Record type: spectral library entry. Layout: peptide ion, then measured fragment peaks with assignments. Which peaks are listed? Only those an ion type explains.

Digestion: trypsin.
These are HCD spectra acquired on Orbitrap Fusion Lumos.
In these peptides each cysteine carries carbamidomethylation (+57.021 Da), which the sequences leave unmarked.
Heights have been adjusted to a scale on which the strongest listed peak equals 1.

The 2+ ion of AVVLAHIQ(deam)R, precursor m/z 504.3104
(837.499) 1.00 <y7>
(625.349) 0.94 <y5>
(738.431) 0.92 <y6>
(171.114) 0.65 <b2>
(175.121) 0.50 <y1>
(554.310) 0.43 <y4>
(143.119) 0.42 <a2>
(369.721) 0.40 <y6²⁺>
(270.183) 0.32 <b3>
(419.253) 0.29 <y7²⁺>
(110.071) 0.23 <Imm-H>
(313.177) 0.23 <y5²⁺>
(417.248) 0.22 <y3>
Est. probability: 0.98